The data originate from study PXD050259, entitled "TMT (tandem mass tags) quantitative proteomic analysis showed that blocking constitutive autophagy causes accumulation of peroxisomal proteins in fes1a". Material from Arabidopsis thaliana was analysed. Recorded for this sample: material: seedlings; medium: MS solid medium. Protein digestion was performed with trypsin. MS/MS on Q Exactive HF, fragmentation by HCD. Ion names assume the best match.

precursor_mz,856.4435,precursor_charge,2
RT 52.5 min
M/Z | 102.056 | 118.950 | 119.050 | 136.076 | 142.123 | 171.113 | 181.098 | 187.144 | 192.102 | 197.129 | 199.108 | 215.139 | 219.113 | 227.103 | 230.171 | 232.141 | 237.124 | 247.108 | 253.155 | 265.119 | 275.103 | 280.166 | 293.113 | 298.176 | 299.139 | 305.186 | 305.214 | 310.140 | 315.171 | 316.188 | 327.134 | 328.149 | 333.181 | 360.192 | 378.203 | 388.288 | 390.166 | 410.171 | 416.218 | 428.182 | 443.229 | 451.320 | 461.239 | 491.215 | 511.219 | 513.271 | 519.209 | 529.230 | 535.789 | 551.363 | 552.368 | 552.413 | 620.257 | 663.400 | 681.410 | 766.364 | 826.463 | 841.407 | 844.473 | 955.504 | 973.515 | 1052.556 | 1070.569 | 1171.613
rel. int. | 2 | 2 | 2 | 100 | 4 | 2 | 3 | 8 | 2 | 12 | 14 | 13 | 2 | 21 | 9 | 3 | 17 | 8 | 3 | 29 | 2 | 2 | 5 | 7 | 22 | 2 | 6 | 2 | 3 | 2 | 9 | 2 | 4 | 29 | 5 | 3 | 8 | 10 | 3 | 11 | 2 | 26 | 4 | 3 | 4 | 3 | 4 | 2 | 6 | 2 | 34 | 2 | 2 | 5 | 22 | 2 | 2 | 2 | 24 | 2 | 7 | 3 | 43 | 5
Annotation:
* 451.320 = y1
* 552.368 = y2
* 681.410 = y3
* 844.473 = y4
* 973.515 = y5
* 1070.569 = y6
* 535.789 = y6^2
* 1171.613 = y7
* 215.139 = b2
* 378.203 = b3
* 663.400 = y3-18
* 826.463 = y4-18
* 955.504 = y5-18
* 1052.556 = y6-18
* 197.129 = b2-18
* 360.192 = b3-18
* 187.144 = a2
* 171.113 = int(TP-28)
* 181.098 = int(TP-18)
* 199.108 = int(TP)
* 227.103 = int(PE)
* 237.124 = int(TY-28)
* 247.108 = int(TY-18)
* 265.119 = int(TY)
* 275.103 = int(EY-18)
* 293.113 = int(EY)
* 299.139 = int(YY-28)
* 310.140 = int(TPE-18)
* 327.134 = int(YY)
* 328.149 = int(TPE)
* 390.166 = int(PEY)
* 410.171 = int(TYY-18)
* 428.182 = int(TYY)
* 491.215 = int(YTPE)
* 519.209 = int(PEYE)
* 529.230 = int(TYYT)
* 620.257 = int(PEYET)
* 102.056 = imm E
* 136.076 = imm Y
* 305.214 = cleaved tag
Potential peptides: {"LTYYTPEYETK[TMTpro]": "very strong"}
Modified residues: a TMTpro tag on K11 | Elemental formula: C74[13C]7H119N13[15N]2O25 | Theoretical neutral mass: 1710.8677 Da | Share of listed intensity explained: 88% | Backbone bonds with an ion: 9 of 10